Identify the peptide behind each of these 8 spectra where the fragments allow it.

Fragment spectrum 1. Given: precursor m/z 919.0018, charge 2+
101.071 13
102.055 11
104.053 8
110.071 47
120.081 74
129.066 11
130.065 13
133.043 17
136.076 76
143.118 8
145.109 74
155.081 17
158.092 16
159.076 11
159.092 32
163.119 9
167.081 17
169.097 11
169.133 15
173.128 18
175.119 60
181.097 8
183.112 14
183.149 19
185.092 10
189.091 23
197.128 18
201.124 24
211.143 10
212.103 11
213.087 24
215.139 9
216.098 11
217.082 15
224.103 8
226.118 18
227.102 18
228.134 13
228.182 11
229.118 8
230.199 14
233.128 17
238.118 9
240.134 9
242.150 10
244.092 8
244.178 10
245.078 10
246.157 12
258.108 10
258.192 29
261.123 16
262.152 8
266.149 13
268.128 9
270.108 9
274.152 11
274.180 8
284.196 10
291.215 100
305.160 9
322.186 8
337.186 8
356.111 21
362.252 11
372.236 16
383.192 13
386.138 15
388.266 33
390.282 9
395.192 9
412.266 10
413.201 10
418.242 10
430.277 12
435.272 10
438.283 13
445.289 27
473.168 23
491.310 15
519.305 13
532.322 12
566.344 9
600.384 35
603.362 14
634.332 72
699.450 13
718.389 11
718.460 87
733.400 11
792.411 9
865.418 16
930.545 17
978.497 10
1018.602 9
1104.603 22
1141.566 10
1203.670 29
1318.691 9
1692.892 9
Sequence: [+144.1021]-LNFDVSSPN[+0.9840]GILLFR
Assignment confidence: very strong, 99%
Explained intensity: 34%
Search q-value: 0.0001
Ions assigned: 175.119 (y1), 322.186 (y2), 435.272 (y3), 718.460 (y6), 930.545 (y8), 1104.603 (y10), 1203.670 (y11), 1318.691 (y12), 258.192 (b1), 372.236 (b2), 519.305 (b3), 634.332 (b4), 733.400 (b5), 158.092 (y1-NH3), 305.160 (y2-NH3), 418.242 (y3-NH3), 230.199 (a1), 491.310 (a3), 270.108 (PN[+0.9840]G internal), 284.196 (GIL internal), 383.192 (PN[+0.9840]GI internal), 120.081 (imm. F), 145.109 (whole tag)

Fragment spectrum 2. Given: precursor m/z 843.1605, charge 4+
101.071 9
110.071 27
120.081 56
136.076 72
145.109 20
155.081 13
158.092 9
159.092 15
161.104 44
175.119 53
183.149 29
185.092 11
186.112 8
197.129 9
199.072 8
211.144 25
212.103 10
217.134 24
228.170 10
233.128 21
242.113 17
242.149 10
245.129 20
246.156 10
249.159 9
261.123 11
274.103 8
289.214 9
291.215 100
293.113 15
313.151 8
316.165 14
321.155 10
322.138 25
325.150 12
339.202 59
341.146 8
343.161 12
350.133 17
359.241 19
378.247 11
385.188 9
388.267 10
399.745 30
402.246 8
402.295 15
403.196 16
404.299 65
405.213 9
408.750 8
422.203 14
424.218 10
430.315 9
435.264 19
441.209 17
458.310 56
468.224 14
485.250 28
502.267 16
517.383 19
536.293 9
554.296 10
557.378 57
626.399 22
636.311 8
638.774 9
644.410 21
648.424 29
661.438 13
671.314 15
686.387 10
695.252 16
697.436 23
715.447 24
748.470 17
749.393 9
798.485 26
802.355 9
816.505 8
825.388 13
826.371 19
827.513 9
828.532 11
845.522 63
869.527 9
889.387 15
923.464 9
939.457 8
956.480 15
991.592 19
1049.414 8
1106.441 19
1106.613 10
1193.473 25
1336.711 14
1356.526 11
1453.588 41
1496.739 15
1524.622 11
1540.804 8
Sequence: [+144.1021]-TIVVSATASDAAPLQYLAPYSGC[+57.0215]SMGEYFR
Assignment confidence: very strong, 99%
Explained intensity: 42%
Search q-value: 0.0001
Ions assigned: 175.119 (y1), 485.250 (y3), 671.314 (y5), 802.355 (y6), 889.387 (y7), 1049.414 (y8), 1106.441 (y9), 1193.473 (y10), 1356.526 (y11), 1453.588 (y12), 1524.622 (y13), 246.156 (b1), 359.241 (b2), 458.310 (b3), 557.378 (b4), 644.410 (b5), 715.447 (b6), 158.092 (y1-NH3), 468.224 (y3-NH3), 626.399 (b5-H2O), 697.436 (b6-H2O), 798.485 (b7-H2O), 869.527 (b8-H2O), 430.315 (a3), 274.103 (ASD internal), 339.202 (PLQ internal), 350.133 (GEY internal), 405.213 (LQY internal), 502.267 (PLQY internal), 686.387 (PLQYLA internal), 101.071 (imm. Q), 120.081 (imm. F), 136.076 (imm. Y), 145.109 (whole tag)

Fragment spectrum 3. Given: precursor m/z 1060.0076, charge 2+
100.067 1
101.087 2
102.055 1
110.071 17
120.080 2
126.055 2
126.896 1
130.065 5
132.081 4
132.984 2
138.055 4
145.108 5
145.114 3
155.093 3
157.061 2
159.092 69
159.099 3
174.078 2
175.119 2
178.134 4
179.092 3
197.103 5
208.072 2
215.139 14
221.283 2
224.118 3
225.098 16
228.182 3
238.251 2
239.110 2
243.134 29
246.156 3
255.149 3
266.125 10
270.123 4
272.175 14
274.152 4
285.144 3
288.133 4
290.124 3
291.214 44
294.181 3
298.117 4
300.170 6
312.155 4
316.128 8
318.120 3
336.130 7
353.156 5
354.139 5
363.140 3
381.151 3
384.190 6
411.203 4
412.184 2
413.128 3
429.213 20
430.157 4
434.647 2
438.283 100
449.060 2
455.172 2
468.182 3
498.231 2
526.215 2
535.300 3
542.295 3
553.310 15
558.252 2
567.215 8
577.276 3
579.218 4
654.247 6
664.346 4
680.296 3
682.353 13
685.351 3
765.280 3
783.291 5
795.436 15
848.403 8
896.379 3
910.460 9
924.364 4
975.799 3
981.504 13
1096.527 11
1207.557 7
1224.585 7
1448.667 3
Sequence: IEWLESHQDADIEDFK[+144.1021]
Assignment confidence: very strong, 99%
Explained intensity: 76%
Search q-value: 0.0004
Ions assigned: 291.214 (y1), 438.283 (y2), 553.310 (y3), 682.353 (y4), 795.436 (y5), 910.460 (y6), 981.504 (y7), 1096.527 (y8), 1224.585 (y9), 1448.667 (y11), 243.134 (b2), 429.213 (b3), 542.295 (b4), 535.300 (y3-H2O), 664.346 (y4-H2O), 1207.557 (y9-NH3), 411.203 (b3-H2O), 215.139 (a2), 197.103 (SH-CO internal), 225.098 (SH internal), 266.125 (HQ internal), 272.175 (WL-CO internal), 288.133 (EW-CO internal), 298.117 (EW-H2O internal), 300.170 (WL internal), 316.128 (EW internal), 336.130 (ESH-H2O internal), 353.156 (SHQ internal), 354.139 (ESH internal), 381.151 (HQD internal), 430.157 (QDAD internal), 468.182 (SHQD internal), 558.252 (EWLE internal), 102.055 (imm. E), 110.071 (imm. H), 120.080 (imm. F), 159.092 (imm. W), 145.108 (whole tag)

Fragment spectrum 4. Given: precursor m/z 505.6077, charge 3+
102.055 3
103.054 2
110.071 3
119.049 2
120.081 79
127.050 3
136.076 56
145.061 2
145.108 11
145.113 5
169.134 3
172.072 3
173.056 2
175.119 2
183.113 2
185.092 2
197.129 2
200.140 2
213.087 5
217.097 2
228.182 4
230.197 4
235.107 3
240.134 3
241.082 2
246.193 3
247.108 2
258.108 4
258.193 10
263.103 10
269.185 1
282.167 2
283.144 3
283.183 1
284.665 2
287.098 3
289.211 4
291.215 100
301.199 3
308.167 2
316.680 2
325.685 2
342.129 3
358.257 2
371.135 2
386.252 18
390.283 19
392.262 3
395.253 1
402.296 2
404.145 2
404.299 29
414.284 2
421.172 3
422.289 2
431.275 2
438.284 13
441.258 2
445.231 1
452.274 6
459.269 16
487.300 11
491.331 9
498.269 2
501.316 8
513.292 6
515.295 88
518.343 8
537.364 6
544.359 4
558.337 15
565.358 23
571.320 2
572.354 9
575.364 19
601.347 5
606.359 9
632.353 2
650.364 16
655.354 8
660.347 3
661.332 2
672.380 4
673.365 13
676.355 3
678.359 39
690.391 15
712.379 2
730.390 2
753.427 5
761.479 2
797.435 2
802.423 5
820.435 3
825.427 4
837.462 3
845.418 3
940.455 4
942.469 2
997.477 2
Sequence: [+144.1021]-LQEYFDGNLK[+144.1021]
Assignment confidence: very strong, 99%
Explained intensity: 70%
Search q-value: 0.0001
Ions assigned: 291.215 (y1), 404.299 (y2), 518.343 (y3), 575.364 (y4), 690.391 (y5), 837.462 (y6), 258.193 (b1), 386.252 (b2), 515.295 (b3), 678.359 (b4), 825.427 (b5), 940.455 (b6), 997.477 (b7), 501.316 (y3-NH3), 558.337 (y4-NH3), 672.380 (y5-H2O), 673.365 (y5-NH3), 820.435 (y6-NH3), 498.269 (b3-NH3), 660.347 (b4-H2O), 661.332 (b4-NH3), 230.197 (a1), 358.257 (a2), 487.300 (a3), 650.364 (a4), 797.435 (a5), 145.061 (DG-CO internal), 172.072 (GN internal), 173.056 (DG internal), 235.107 (FD-CO internal), 258.108 (QE internal), 263.103 (FD internal), 287.098 (DGN internal), 421.172 (QEY internal), 102.055 (imm. E), 120.081 (imm. F), 136.076 (imm. Y), 145.108 (whole tag)

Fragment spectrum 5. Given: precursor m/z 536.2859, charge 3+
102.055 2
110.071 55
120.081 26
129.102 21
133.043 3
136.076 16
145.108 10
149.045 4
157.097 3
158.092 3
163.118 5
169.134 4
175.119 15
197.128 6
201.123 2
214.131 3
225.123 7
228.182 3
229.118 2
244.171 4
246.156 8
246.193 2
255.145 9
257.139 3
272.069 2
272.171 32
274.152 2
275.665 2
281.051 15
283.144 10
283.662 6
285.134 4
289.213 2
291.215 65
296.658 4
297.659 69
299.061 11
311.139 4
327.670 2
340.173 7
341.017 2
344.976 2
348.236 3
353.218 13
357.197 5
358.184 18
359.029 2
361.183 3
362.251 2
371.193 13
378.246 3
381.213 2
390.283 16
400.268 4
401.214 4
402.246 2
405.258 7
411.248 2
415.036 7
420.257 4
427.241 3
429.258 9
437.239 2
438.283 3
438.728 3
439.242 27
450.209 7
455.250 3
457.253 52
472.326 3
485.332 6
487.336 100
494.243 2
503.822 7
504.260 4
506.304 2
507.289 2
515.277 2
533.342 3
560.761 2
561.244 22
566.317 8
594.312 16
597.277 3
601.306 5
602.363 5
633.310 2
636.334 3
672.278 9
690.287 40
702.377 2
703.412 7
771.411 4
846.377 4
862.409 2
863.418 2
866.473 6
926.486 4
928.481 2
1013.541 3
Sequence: [+144.1021]-S[-18.0106]GSVHFYTDPVK[+144.1021]
Assignment confidence: moderate, 65%
Other candidates: [+144.1021]-SGS[-18.0106]VHFYTDPVK[+144.1021] (very weak, 25%)
Ions assigned under the best match: 291.215 (y1), 390.283 (y2), 487.336 (y3), 244.171 (y3++), 602.363 (y4), 703.412 (y5), 866.473 (y6), 1013.541 (y7), 214.131 (b1), 358.184 (b3), 457.253 (b4), 594.312 (b5), 297.659 (b5++), 371.193 (b6++), 560.761 (b9++), 340.173 (b3-H2O), 439.242 (b4-H2O), 494.243 (b8-H2O++), 429.258 (a4), 566.317 (a5), 169.134 (PV-CO internal), 197.128 (PV internal), 257.139 (HF-CO internal), 283.144 (FY-CO internal), 285.134 (HF internal), 311.139 (FY internal), 110.071 (imm. H), 120.081 (imm. F), 136.076 (imm. Y), 145.108 (whole tag)

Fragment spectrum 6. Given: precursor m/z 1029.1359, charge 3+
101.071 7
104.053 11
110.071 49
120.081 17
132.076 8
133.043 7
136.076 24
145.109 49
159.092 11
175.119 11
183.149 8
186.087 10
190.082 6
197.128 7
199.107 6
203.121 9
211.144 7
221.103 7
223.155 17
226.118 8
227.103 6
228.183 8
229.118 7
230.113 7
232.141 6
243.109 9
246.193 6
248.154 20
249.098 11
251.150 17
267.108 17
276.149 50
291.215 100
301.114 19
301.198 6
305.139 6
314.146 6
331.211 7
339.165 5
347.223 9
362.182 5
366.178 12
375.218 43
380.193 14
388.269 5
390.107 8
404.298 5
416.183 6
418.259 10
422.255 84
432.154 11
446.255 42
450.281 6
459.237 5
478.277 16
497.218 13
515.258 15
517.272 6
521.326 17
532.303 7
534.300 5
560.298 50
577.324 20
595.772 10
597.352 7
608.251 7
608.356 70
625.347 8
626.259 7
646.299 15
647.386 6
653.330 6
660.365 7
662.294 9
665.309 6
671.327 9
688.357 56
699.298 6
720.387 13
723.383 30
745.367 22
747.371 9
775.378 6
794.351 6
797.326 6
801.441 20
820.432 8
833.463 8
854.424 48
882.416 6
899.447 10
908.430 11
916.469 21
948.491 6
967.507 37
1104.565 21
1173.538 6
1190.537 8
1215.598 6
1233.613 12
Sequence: [+144.1021]-MVANQLDNC[+57.0215]MN[+0.9840]GQMVEHLMDSVMK[+144.1021] at M+1
Assignment confidence: strong, 85%
Other candidates: [+144.1021]-MVANQLDNC[+57.0215]MNGQ[+0.9840]MVEHLMDSVMK[+144.1021] at M+1 (very weak, 5%)
Explained intensity: 71%
Ions assigned under the best match: 291.215 (y1), 422.255 (y2), 521.326 (y3), 608.356 (y4), 723.383 (y5), 854.424 (y6), 967.507 (y7), 1104.565 (y8), 1233.613 (y9), 882.416 (y14++), 276.149 (b1), 375.218 (b2), 446.255 (b3), 560.298 (b4), 688.357 (b5), 801.441 (b6), 916.469 (b7), 1190.537 (b9), 203.121 (y2-NH3++), 1215.598 (y9-H2O), 671.327 (b5-NH3), 899.447 (b7-NH3), 248.154 (a1), 347.223 (a2), 418.259 (a3), 532.303 (a4), 660.365 (a5), 186.087 (AN internal), 223.155 (HL-CO internal), 229.118 (LD internal), 243.109 (NQ internal), 249.098 (EH-H2O internal), 251.150 (HL internal), 267.108 (EH internal), 301.114 (N[+0.9840]GQ internal), 314.146 (ANQ internal), 362.182 (EHL-H2O internal), 366.178 (VEH internal), 380.193 (EHL internal), 390.107 (DNC[+57.0215] internal), 432.154 (MN[+0.9840]GQ internal), 497.218 (MVEH internal), 101.071 (imm. Q), 104.053 (imm. M), 110.071 (imm. H), 133.043 (imm. C(cam)), 145.109 (whole tag)

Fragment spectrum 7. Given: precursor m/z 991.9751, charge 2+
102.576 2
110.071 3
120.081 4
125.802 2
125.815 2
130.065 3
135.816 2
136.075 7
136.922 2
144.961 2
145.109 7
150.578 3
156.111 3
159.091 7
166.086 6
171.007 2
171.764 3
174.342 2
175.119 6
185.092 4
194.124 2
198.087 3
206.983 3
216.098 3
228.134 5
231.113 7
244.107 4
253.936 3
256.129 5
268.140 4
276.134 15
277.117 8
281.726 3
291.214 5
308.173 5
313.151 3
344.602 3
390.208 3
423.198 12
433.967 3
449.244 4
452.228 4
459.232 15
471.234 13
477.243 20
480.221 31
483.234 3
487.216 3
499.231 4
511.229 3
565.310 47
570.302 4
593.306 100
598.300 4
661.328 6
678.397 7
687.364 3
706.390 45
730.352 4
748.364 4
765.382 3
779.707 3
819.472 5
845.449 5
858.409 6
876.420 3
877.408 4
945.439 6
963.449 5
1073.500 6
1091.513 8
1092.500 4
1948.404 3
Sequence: [+144.1021]-STGSPSSQSQPGTGWVQF at M+1
Assignment confidence: strong, 90%
Explained intensity: 31%
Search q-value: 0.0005
Ions assigned: 166.086 (y1), 390.208 (b3), 477.243 (b4), 661.328 (b6), 748.364 (b7), 876.420 (b8), 963.449 (b9), 1091.513 (b10), 276.134 (y2-H2O), 277.117 (y2-NH3), 459.232 (b4-H2O), 730.352 (b7-H2O), 858.409 (b8-H2O), 945.439 (b9-H2O), 1073.500 (b10-H2O), 198.087 (GTG-H2O internal), 216.098 (GTG internal), 256.129 (PGT internal), 313.151 (SQP internal), 471.234 (GWVQ internal), 487.216 (PSSQS internal), 499.231 (PGTGW internal), 598.300 (PGTGWV internal), 120.081 (imm. F), 159.091 (imm. W), 145.109 (whole tag)

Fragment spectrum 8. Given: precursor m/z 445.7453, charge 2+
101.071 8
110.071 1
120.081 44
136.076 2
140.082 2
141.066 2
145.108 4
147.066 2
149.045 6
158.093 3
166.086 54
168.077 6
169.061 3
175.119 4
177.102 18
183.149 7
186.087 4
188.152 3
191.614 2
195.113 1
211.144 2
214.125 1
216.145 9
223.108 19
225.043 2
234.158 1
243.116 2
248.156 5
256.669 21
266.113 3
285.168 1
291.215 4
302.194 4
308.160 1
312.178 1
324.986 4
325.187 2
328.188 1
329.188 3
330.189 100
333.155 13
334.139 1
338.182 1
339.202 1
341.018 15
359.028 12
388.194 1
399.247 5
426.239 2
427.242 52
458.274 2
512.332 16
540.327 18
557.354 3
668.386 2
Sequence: [+144.1021]-ANPIQGF
Assignment confidence: very strong, 98%
Explained intensity: 73%
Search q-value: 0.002
Ions assigned: 166.086 (y1), 223.108 (y2), 216.145 (b1), 330.189 (b2), 427.242 (b3), 540.327 (b4), 668.386 (b5), 333.155 (y3-H2O), 334.139 (y3-NH3), 312.178 (b2-H2O), 188.152 (a1), 302.194 (a2), 399.247 (a3), 512.332 (a4), 158.093 (QG-CO internal), 183.149 (PI-CO internal), 186.087 (QG internal), 211.144 (PI internal), 325.187 (NPI internal), 339.202 (PIQ internal), 101.071 (imm. Q), 120.081 (imm. F), 145.108 (whole tag)

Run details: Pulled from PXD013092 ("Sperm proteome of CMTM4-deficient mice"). This sample is of Mus musculus origin. The sample: material: sperm; itraq mix: Cmtm4 knockout and wild type. The proteins had been digested by trypsin. The data come from Q Exactive.